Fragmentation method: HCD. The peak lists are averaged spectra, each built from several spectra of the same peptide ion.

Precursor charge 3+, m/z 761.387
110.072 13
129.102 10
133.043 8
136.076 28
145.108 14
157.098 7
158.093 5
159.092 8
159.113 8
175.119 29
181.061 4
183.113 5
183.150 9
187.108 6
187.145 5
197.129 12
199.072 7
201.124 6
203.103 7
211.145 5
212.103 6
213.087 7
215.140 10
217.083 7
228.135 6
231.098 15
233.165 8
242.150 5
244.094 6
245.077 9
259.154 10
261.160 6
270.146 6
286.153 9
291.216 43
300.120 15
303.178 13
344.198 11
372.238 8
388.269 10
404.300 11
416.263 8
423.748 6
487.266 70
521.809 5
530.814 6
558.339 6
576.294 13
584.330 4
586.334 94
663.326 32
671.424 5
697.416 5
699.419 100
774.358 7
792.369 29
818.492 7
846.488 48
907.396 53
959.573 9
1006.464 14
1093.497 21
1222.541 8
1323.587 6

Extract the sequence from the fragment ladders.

Taking the precursor at m/z 761.387 with its charge of 3+, we get a neutral mass of 2281.139 Da.

Reading the y ions from the C-terminus, with water plus a proton (19.018) as the start:
y1 175.119: +156.101 = R
y2 303.178: +128.059 = Q
y3 416.263: +113.085 = L/I
y(n) 576.294: +160.031 = a mass that would fit C + G
y(n) 663.326: +87.032 = S
y(n) 792.369: +129.043 = E
y(n) 907.396: +115.027 = D
y(n) 1006.464: +99.068 = V
y(n) 1093.497: +87.033 = S
y(n) 1222.541: +129.044 = E
y(n) 1323.587: +101.046 = T
Step from the last y ion to MH+: 958.56 = a gap that this step does not resolve

b series (read from the N-terminus; start 1.007, a proton):
b1 259.154: +258.147 = N with the terminal +144.10
b2 372.238: +113.084 = L/I
b3 487.266: +115.028 = D
b4 586.334: +99.068 = V
b5 699.419: +113.085 = L/I
b6 846.488: +147.069 = F
b7 959.573: +113.085 = L/I

Result: [iTRAQ4plex]-NLDVLFLTESVDES[160.031]LQR, incomplete where a mass is shown. Mass does not tell L from I, so L stands for either.

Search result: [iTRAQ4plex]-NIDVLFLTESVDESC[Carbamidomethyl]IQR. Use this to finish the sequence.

160.031 Da is C[Carbamidomethyl], whose residues add up to 160.031.
The whole peptide comes to 2281.138 Da, against 2281.139 measured.

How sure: firm, 99%
Interpreted peaks: 133.043 is immonium C(cam) | 145.108 is tag ion | 158.093 is y1-NH3 | 159.113 is internal-SV-CO | 175.119 is y1 | 187.108 is internal-SV | 187.145 is internal-LT-CO | 197.129 is internal-LT-H2O | 199.072 is internal-ES-H2O | 203.103 is internal-TE-CO | 213.087 is internal-TE-H2O | 215.140 is internal-LT | 217.083 is internal-ES | 231.098 is internal-TE | 233.165 is internal-LF-CO | 242.150 is internal-IQ | 245.077 is internal-DE | 259.154 is b1 | 261.160 is internal-LF | 286.153 is y2-NH3 | 303.178 is y2 | 372.238 is b2 | 416.263 is y3 | 487.266 is b3 | 558.339 is a4 | 576.294 is y4 | 586.334 is b4 | 663.326 is y5 | 671.424 is a5 | 699.419 is b5 | 774.358 is y6-H2O | 792.369 is y6 | 818.492 is a6 | 846.488 is b6 | 907.396 is y7 | 959.573 is b7 | 1006.464 is y8 | 1093.497 is y9 | 1222.541 is y10 | 1323.587 is y11